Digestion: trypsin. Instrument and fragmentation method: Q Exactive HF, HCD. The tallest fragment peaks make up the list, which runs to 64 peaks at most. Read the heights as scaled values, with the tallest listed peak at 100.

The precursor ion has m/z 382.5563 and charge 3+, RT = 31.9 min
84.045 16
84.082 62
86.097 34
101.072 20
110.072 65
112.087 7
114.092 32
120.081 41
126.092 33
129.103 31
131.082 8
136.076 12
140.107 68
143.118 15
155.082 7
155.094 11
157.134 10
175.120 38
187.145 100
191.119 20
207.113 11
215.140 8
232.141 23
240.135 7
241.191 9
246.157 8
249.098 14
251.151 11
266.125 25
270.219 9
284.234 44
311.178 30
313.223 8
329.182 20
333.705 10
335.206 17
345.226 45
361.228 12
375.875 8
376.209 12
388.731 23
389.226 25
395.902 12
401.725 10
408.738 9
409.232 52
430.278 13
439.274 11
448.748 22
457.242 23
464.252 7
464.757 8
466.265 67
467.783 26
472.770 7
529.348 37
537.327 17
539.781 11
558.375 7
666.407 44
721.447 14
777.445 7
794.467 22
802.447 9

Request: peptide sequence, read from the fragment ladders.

Precursor m/z 382.5563, charge 3+, neutral mass 1144.647 Da.

y series read C-terminus first; origin at water plus a proton (19.018):
y1 175.120: +156.102 = R
y2 232.141: +57.021 = G
y3 345.226: +113.085 = L/I
y(n) 529.348: +184.122 = a gap that may be A + L/I (this step gives no order)
y(n) 666.407: +137.059 = H
y(n) 794.467: +128.060 = Q
Gap from the last y ion to MH+: 351.19 = an open gap

The steps fix [351.19]QH[184.122]LGR, where a mass stands for residues that they leave open. L stands for leucine or isoleucine, which have the same mass.

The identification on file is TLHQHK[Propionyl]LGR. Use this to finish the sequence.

TLH accounts for the 351.19 gap (calc. 351.191).
K[Propionyl] accounts for the 184.122 gap (calc. 184.121).
Calculated mass 1144.647 Da; observed 1144.647 Da.

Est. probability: 0.90
Identified fragments: [(175.120, "y1"), (232.141, "y2"), (345.226, "y3"), (529.348, "y4"), (666.407, "y5"), (333.705, "y5++"), (794.467, "y6"), (466.265, "y7++"), (311.178, "y7+++"), (215.140, "b2"), (777.445, "y6-NH3"), (389.226, "y6-NH3++"), (187.145, "a2"), (84.045, "imm(Q-NH3)"), (86.097, "imm(L/I)"), (101.072, "imm(Q)"), (110.072, "imm(H)"), (112.087, "imm(R-NH3)")]